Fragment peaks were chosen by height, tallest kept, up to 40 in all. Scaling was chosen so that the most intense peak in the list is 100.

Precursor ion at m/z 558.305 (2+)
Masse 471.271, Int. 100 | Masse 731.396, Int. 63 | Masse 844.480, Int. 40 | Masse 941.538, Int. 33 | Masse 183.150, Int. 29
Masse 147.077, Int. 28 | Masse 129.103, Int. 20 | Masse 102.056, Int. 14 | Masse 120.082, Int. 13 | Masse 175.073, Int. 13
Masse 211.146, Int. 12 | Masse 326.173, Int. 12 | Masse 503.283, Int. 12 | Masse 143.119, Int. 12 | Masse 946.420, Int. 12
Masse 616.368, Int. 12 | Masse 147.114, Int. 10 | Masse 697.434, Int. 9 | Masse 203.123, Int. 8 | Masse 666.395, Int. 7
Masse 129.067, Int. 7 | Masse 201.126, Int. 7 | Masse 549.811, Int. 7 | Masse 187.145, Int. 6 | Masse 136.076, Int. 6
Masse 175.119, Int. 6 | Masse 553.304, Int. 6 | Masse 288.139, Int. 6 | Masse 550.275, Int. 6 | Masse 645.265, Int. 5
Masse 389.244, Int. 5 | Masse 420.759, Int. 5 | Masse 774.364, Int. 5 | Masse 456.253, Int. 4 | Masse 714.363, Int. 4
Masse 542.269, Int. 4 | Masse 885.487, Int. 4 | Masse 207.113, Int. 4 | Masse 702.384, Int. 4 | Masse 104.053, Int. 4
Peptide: SSPLDINLEK, 99%
Intensity explained: 73% | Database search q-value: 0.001 | Peptide ends: one end was not made by the enzyme
Ions assigned: 102.056 is imm E; 129.103 is y1-H2O; 147.077 is a2; 147.114 is y1; 175.073 is b2; 183.150 is int. PL-CO; 211.146 is int. PL; 326.173 is int. PLD; 389.244 is y3; 471.271 is y8 2+; 503.283 is y4; 553.304 is int. PLDIN; 616.368 is y5; 714.363 is y6-NH3; 731.396 is y6; 844.480 is y7; 941.538 is y8

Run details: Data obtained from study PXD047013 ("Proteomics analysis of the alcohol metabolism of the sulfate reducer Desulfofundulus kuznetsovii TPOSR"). Taxonomy: Desulfofundulus sp. TPOSR. Sample conditions: strain: TPOSR (DSM 110707); genome: GCF_011393055.1; material: cells; time: mid-exponential phase. enzyme=trypsin. Instrument: Orbitrap Exploris 480; fragmentation: HCD.